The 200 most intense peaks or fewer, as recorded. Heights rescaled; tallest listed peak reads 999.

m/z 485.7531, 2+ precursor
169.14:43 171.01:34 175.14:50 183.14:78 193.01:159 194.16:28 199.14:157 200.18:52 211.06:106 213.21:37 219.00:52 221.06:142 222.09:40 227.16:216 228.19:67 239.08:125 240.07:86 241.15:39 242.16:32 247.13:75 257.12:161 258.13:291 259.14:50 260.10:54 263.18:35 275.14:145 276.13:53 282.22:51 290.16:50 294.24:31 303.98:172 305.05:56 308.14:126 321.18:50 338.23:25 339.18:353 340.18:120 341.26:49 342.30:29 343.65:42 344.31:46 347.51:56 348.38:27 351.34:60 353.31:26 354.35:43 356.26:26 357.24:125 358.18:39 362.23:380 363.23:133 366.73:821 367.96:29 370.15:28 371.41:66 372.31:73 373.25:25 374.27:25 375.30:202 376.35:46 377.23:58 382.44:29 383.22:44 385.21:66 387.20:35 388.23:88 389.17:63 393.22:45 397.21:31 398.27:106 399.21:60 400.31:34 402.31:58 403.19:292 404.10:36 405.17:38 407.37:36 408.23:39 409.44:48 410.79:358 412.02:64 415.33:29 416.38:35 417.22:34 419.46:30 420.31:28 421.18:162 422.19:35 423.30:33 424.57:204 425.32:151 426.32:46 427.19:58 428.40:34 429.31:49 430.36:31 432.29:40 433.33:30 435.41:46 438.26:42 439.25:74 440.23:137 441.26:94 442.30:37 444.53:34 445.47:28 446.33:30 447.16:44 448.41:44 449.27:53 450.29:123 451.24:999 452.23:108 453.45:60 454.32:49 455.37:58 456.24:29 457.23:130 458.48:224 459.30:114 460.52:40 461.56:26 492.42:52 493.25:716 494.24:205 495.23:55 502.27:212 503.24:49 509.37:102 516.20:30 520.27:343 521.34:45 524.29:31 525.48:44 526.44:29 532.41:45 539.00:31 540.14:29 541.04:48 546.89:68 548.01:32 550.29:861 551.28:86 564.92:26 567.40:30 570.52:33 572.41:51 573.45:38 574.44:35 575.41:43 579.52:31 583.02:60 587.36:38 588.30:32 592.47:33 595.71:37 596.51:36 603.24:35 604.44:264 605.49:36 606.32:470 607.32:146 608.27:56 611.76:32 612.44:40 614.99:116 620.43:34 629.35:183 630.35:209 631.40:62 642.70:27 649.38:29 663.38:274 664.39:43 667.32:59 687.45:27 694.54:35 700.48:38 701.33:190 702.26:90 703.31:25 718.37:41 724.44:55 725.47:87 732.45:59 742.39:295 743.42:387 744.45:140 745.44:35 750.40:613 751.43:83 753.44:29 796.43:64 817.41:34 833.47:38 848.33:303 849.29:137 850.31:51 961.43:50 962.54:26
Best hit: GYSLVFER
Match probability: 99%
Elemental formula: C45H67N11O13; Theoretical neutral mass: 969.4920 Da; Bond coverage: 7 of 7; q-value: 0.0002; Observed mass: 969.492 Da; Order taken from the database: none
Fragment ions:
  451.24 y3
  550.29 y4
  750.40 y6
  520.27 b5
  403.19 b4-H2O
  663.38 y5
  502.27 b5-H2O
  421.18 b4
  193.01 a2
  221.06 b2
  457.23 y7^2
  308.14 b3
  452.23 y3 M+1
  551.28 y4 M+1
  751.43 y6 M+1
  796.43 b7
  667.32 b6
  175.14 y1
  503.24 b5-H2O M+1
  521.34 b5 M+1
  664.39 y5 M+1
  404.10 b4-H2O M+1
  422.19 b4 M+1

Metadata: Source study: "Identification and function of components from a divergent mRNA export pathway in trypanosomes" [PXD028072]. Sampled organism(s): Trypanosoma cruzi Dm28c. Sample conditions: strain: Dm28c; genotype: wild type. The proteins underwent trypsin digestion. Acquisition instrument: LTQ Orbitrap XL ETD. The fragment scans are low resolution (about ±0.5 m/z).